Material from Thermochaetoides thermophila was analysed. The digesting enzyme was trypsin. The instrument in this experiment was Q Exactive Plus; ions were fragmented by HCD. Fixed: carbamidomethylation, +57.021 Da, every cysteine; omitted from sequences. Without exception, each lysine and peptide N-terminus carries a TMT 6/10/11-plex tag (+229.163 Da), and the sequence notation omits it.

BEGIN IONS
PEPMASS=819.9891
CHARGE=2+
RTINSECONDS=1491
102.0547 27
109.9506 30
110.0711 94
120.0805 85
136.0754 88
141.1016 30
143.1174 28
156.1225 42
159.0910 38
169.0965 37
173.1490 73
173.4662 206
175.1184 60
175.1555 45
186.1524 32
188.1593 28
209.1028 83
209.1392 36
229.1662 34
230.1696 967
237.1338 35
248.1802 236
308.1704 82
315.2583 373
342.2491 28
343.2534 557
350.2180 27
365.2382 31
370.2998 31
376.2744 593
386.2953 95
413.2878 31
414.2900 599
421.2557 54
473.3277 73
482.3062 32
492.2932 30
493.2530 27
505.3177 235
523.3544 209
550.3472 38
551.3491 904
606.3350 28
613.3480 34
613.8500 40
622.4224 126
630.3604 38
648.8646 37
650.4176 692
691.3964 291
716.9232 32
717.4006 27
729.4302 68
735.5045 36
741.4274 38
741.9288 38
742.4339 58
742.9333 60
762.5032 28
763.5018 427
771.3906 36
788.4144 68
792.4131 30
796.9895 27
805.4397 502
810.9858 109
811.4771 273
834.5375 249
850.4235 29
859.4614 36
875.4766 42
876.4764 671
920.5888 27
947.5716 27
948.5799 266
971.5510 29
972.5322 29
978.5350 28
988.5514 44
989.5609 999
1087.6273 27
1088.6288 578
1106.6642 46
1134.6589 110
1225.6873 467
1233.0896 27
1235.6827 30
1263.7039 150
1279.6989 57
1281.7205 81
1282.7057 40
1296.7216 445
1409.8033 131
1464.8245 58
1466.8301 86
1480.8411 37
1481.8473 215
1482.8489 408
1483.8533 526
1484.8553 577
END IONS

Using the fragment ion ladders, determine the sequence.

Precursor m/z = 819.9891, charge = 2+, neutral mass = 1637.964 Da.

y ions read from the C-terminal end; the starting point is water plus a proton (19.018):
y1 376.2744: +357.2566 = K(+229.16)
y2 505.3177: +129.0433 = E
y3 691.3964: +186.0787 = W
y4 805.4397: +114.0433 = N
y5 876.4764: +71.0367 = A
y6 989.5609: +113.0845 = L/I
y7 1088.6288: +99.0679 = V
y8 1225.6873: +137.0585 = H
y9 1296.7216: +71.0343 = A
Delta mass, final y ion to intact peptide (MH+): 342.25 = L/I with the terminal +229.16

b series, read from the N-terminus, beginning at a proton (1.007):
b1 343.2534: +342.2461 = L/I with the terminal +229.16
b2 414.2900: +71.0366 = A
b3 551.3491: +137.0591 = H
b4 650.4176: +99.0685 = V
b5 763.5018: +113.0842 = L/I
b6 834.5375: +71.0357 = A
b7 948.5799: +114.0424 = N
b8 1134.6589: +186.0790 = W
b9 1263.7039: +129.0450 = E
Taking water and the last b ion from MH+ leaves 357.26 = K(+229.16)

The peptide in the match is IAHVLANWEK, at 1637.966 Da by calculation. The ladders do not distinguish L from I.

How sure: 99%
Marked peaks:
102.0547	Imm-E
110.0711	Imm-H
159.0910	Imm-W
209.1028	internal AH
209.1392	internal HV-CO
230.1696	whole tag
237.1338	internal HV
308.1704	internal AHV
315.2583	a1
343.2534	b1
350.2180	internal HVL
376.2744	y1
386.2953	a2
414.2900	b2
421.2557	internal AHVL
505.3177	y2
523.3544	a3
551.3491	b3
613.3480	y8++
613.8500	y8++ M+1
622.4224	a4
648.8646	y9++
650.4176	b4
691.3964	y3
735.5045	a5
763.5018	b5
788.4144	y4-NH3
805.4397	y4
810.9858	prec-H2O++
811.4771	prec-NH3++
834.5375	b6
876.4764	y5
920.5888	a7
948.5799	b7
971.5510	y6-H2O
972.5322	y6-NH3
989.5609	y6
1088.6288	y7
1106.6642	a8
1134.6589	b8
1225.6873	y8
1263.7039	b9
1279.6989	y9-NH3
1296.7216	y9